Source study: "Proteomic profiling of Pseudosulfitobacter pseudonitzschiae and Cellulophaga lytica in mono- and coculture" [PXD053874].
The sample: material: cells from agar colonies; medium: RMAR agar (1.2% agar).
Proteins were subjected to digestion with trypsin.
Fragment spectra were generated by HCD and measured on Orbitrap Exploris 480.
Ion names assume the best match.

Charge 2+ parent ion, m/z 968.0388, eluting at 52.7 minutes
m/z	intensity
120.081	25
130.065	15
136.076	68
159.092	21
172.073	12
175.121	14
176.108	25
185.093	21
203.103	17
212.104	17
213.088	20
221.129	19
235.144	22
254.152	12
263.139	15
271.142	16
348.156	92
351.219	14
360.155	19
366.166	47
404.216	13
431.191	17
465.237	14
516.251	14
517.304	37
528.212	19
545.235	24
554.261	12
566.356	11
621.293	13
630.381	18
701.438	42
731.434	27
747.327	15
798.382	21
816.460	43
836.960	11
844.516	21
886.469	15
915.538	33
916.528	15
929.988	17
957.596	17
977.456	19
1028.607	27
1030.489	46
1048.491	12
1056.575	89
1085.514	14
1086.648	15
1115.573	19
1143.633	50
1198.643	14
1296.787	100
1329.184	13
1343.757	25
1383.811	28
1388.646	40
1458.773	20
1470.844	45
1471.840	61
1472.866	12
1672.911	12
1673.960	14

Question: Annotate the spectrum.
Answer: 404.22 [y(3) +QEK]; 517.30 [y(4) +L]; 630.38 [y(5) +I]; 731.43 [y(6) +T]; 844.52 [y(7) +I]; 957.60 [y(8) +L]; 1086.65 [y(9) +E]; 1296.79 [y(11) +PL]; 1383.81 [y(12) +S]; 1470.84 [y(13) +S]; 203.10 [b(2) +TT]; 366.17 [b(3) +Y]; 465.24 [b(4) +V]; 185.09 [b(2)-H2O]; 348.16 [b(3)-H2O]; 621.29 [b(6)-H2O]; 566.36 [internal PLELI]; 136.08 [immonium Y]; 1471.84 [y(13) isotope]

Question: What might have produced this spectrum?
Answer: TTYVSSPLELITILQEK (99%)
Probable second peptide in the scan: FTPDFANPGVWTIDSIDLVDGEIKVR/3 at m/z 968.84, with 175.12 [y(1)]; 816.46 [y(7)]; 1028.61 [y(9)]; 1143.63 [y(10)]; 1343.76 [y(12)]; 1672.91 [y(15)]